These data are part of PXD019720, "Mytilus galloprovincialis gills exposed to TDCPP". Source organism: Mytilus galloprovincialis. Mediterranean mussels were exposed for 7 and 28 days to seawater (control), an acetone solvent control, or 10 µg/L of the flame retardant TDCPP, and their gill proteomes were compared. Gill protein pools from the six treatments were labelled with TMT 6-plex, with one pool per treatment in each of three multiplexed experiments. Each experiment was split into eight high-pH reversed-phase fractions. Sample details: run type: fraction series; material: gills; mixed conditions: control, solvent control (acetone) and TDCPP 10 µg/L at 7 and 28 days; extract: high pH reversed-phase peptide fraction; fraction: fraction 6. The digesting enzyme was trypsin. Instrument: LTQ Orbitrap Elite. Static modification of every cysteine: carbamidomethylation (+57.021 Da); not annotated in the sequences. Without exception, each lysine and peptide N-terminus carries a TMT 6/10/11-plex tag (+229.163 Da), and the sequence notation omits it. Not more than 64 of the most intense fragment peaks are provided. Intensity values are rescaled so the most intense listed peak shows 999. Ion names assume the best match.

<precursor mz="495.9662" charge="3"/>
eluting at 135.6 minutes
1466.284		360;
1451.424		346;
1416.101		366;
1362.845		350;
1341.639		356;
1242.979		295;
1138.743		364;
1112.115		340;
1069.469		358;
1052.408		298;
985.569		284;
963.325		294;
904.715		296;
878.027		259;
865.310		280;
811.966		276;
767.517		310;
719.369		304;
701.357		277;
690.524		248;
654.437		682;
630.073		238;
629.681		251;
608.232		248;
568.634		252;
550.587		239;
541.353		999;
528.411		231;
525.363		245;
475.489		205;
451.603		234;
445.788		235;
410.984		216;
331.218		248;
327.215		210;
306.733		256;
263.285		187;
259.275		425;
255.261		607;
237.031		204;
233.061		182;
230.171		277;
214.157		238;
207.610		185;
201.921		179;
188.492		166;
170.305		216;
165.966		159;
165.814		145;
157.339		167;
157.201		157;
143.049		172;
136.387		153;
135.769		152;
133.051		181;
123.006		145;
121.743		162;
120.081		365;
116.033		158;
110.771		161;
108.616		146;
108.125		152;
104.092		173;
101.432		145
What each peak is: 230.171 = whole tag; 331.218 = b1; 541.353 = b3; 654.437 = b4; 701.357 = y7-H2O; 719.369 = y7; 767.517 = b5
Peptide: TPILIATDVASR
Certainty: 90%
Intensity explained: 18%
Backbone bonds with an ion: 4 of 11
Observed mass: 1484.877 Da
Order not shown by the fragments: P2-I3, A6-R12